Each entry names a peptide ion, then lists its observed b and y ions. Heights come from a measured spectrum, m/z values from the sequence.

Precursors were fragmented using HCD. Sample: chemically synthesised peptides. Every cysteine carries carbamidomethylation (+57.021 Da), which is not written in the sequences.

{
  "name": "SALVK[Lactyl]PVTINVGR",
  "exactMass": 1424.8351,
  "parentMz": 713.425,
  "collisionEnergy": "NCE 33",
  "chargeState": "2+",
  "data": [[855.505,1000,"y8"],[1055.621,256,"y9"],[272.160,230,"b3"],[1154.689,81,"y10"],[175.119,75,"y1"],[371.229,65,"b4"],[528.314,58,"y9^2"],[659.383,52,"y6"],[159.076,43,"b2"],[758.452,27,"y7"],[428.256,26,"y8^2"],[571.345,21,"b5"],[445.252,19,"y4"],[558.336,17,"y5"],[232.140,12,"y2"],[1267.773,6,"y11"],[331.209,6,"y3"]]
}

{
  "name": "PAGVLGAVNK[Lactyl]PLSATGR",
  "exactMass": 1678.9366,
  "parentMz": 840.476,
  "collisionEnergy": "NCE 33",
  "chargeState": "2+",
  "data": [[1242.680,1000,"y12"],[1355.764,662,"y13"],[325.187,572,"b4"],[701.394,570,"y7"],[1015.553,508,"y9"],[226.119,467,"b3"],[1114.621,382,"y10"],[1185.659,216,"y11"],[901.510,150,"y8"],[169.097,142,"b2"],[438.271,122,"b5"],[566.330,111,"b7"],[175.119,99,"y1"],[1511.854,97,"y15"],[495.293,57,"b6"],[491.257,55,"y5"],[665.398,54,"b8"],[979.557,47,"b10"],[232.140,47,"y2"],[333.188,42,"y3"],[1454.833,39,"y14"],[1582.891,38,"y16"],[404.225,34,"y4"],[779.441,24,"b9"],[678.386,17,"y13^2"]]
}

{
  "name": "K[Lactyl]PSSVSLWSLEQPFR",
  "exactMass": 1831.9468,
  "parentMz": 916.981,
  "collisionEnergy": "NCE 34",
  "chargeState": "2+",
  "data": [[1262.653,1000,"y10"],[1062.537,742,"y8"],[876.457,533,"y7"],[1535.785,372,"y13"],[1175.621,329,"y9"],[298.176,273,"b2"],[385.208,271,"b3"],[175.119,268,"y1"],[1448.753,257,"y12"],[419.240,249,"y3"],[1361.721,240,"y11"],[1632.838,212,"y14"],[547.299,194,"y4"],[789.425,131,"y6"],[676.341,130,"y5"],[588.314,110,"y9^2"],[571.309,76,"b5"],[472.240,76,"b4"],[658.341,47,"b6"],[386.216,36,"b7^2"],[816.923,29,"y14^2"],[957.504,24,"b8"],[1044.536,22,"b9"],[771.425,17,"b7"],[322.187,14,"y2"],[643.835,13,"b11^2"]]
}

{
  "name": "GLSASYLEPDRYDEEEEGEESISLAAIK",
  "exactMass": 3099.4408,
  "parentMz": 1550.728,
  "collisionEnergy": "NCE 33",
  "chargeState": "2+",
  "data": [[402.271,1000,"y4"],[602.387,801,"y6"],[331.234,538,"y3"],[147.113,433,"y1"],[1467.675,322,"b13"],[821.404,263,"b8"],[260.197,258,"y2"],[802.503,225,"y8"],[1983.845,203,"b17"],[515.355,203,"y5"],[931.546,176,"y9"],[329.182,138,"b4"]]
}

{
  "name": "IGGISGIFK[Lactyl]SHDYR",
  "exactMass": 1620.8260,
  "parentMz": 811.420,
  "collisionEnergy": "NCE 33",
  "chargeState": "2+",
  "data": [[338.182,1000,"y2"],[1024.485,934,"y7"],[1281.622,917,"y10"],[228.134,606,"b3"],[1194.590,499,"y9"],[677.300,478,"y5"],[877.416,386,"y6"],[175.119,246,"y1"],[341.218,239,"b4"],[1137.569,173,"y8"],[171.113,152,"b2"],[641.315,152,"y10^2"],[590.268,151,"y4"],[453.209,132,"y3"],[485.272,126,"b6"],[754.878,110,"y13^2"],[1508.749,101,"y13"],[1284.658,97,"b12"],[512.746,96,"y7^2"],[569.288,76,"y8^2"],[428.250,61,"b5"],[597.799,44,"y9^2"],[1451.728,39,"y12"],[598.356,37,"b7"],[697.857,33,"y11^2"],[745.424,33,"b8"],[726.367,30,"y12^2"]]
}

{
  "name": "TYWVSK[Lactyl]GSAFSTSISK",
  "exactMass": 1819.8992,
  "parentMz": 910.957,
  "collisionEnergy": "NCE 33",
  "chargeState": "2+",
  "data": [[1271.648,1000,"y12"],[984.500,927,"y10"],[451.198,555,"b3"],[1370.716,500,"y13"],[265.118,479,"b2"],[1184.616,317,"y11"],[622.341,231,"y6"],[234.145,225,"y2"],[769.409,223,"y7"],[840.446,218,"y8"],[927.478,215,"y9"],[434.261,158,"y4"],[550.266,158,"b4"],[535.309,138,"y5"],[147.113,127,"y1"],[1556.796,79,"y14"],[637.298,68,"b5"]]
}

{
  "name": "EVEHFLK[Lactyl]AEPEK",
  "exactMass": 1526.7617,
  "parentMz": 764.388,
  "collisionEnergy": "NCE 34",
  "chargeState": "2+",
  "data": [[373.208,1000,"y3"],[1033.556,361,"y8"],[755.372,340,"b6"],[147.113,274,"y1"],[642.288,262,"b5"],[886.488,250,"y7"],[955.488,224,"b7"],[585.811,212,"y9^2"],[495.220,209,"b4"],[773.404,202,"y6"],[1155.568,198,"b9"],[1026.526,196,"b8"],[573.288,148,"y5"],[276.155,112,"y2"],[502.251,95,"y4"],[1299.658,92,"y10"],[229.118,92,"b2"],[1170.615,85,"y9"],[650.333,64,"y10^2"]]
}

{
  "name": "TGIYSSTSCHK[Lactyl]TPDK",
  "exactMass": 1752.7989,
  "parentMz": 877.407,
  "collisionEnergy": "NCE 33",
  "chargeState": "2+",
  "data": [[359.193,1000,"y3"],[272.160,846,"b3"],[147.113,466,"y1"],[460.240,358,"y4"],[262.140,275,"y2"],[159.076,218,"b2"],[660.356,180,"y5"],[797.415,170,"y6"]]
}

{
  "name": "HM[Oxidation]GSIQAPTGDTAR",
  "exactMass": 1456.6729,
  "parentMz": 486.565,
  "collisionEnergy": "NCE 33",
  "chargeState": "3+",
  "data": [[717.353,1000,"y7"],[620.300,546,"y6"],[175.119,539,"y1"],[542.239,409,"b5"],[519.252,359,"y5"],[359.180,330,"y7^2"],[670.298,319,"b6"],[347.204,248,"y3"],[429.155,244,"b4"],[788.390,218,"y8"],[741.335,146,"b7"],[285.102,144,"b2"],[515.270,80,"y10^2"],[1029.532,67,"y10"],[462.231,58,"y4"],[335.652,51,"b6^2"]]
}

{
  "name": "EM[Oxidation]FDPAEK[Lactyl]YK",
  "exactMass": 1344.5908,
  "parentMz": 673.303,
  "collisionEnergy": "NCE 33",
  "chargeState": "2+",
  "data": [[807.425,1000,"y6"],[1069.520,254,"y8"],[510.292,217,"y3"],[147.113,192,"y1"],[404.216,164,"y6^2"],[277.085,162,"b2"],[922.452,161,"y7"],[639.335,157,"y4"],[710.372,113,"y5"],[310.176,100,"y2"]]
}

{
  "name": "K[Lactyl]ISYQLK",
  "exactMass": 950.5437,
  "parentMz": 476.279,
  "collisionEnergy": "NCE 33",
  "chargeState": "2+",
  "data": [[638.351,1000,"y5"],[147.113,552,"y1"],[751.435,348,"y6"],[551.319,145,"y4"],[314.207,110,"b2"],[260.197,91,"y2"],[401.239,58,"b3"]]
}

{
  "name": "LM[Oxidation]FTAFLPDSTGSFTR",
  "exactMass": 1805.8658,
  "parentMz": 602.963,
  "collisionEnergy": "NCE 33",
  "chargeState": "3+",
  "data": [[967.448,1000,"y9"],[755.368,929,"y7"],[870.395,676,"y8"],[567.289,641,"y5"],[175.119,458,"y1"],[484.228,347,"y9^2"],[668.336,317,"y6"],[580.280,143,"b5"],[727.348,132,"b6"],[510.267,115,"y4"],[261.127,98,"b2"],[408.195,69,"b3"]]
}

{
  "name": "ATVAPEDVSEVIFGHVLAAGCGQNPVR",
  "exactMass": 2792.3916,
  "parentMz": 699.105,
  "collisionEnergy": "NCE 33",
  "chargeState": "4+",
  "data": [[670.363,1000,"y6"],[371.240,843,"y3"],[485.283,830,"y4"],[272.160,725,"b3"],[1142.573,653,"y11"],[887.415,638,"y8"],[175.119,550,"y1"],[1029.489,535,"y10"],[958.452,461,"y9"],[173.092,409,"b2"],[343.198,400,"b4"],[186.124,389,"y3^2"],[1006.013,230,"y19^2"],[830.394,218,"y7"],[783.388,164,"b8"],[613.342,164,"y5"],[848.441,157,"y16^2"],[791.899,156,"y15^2"],[1241.642,147,"y12"],[415.701,129,"y7^2"],[1435.722,127,"y14"],[1113.060,105,"y21^2"],[1055.547,93,"y20^2"],[274.187,85,"y2"],[1582.791,69,"y15"],[569.293,57,"b6"],[307.174,47,"y5^2"]]
}